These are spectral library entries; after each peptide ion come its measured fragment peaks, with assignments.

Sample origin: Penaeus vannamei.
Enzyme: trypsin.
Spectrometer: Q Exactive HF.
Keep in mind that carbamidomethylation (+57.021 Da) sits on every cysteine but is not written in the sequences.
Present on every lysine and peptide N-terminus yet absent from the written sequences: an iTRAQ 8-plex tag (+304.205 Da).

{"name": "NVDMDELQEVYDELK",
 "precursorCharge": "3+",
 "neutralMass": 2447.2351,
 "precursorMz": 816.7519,
 "peak_list": [[101.071,140,"Q immonium"],[102.055,107,"E immonium"],[110.071,68],[136.076,249,"Y immonium"],[143.101,96],[145.099,162],[158.108,60],[163.111,60],[201.123,65],[201.182,326],[219.192,391],[240.097,73,"int. QE-18"],[241.081,109],[242.149,167,"int. LQ"],[245.076,212,"int. DE"],[253.079,88],[258.108,332,"int. QE"],[279.098,123,"int. YD"],[305.209,157],[371.191,71,"int. ELQ"],[408.139,63,"int. YDE"],[419.252,212,"b1"],[451.315,737,"y1"],[504.736,91],[518.323,203,"b2"],[561.271,81],[564.399,316,"y2"],[633.349,310,"b3"],[675.433,75,"y3-18"],[689.824,204],[693.443,162,"y3"],[764.391,170,"b4"],[808.472,283,"y4"],[879.413,338,"b5"],[971.532,424,"y5"],[1008.458,1000,"b6"],[1070.606,93,"y6"],[1121.540,388,"b7"],[1249.605,94,"b8"],[1378.652,116,"b9"]]}
Confidence: 0.99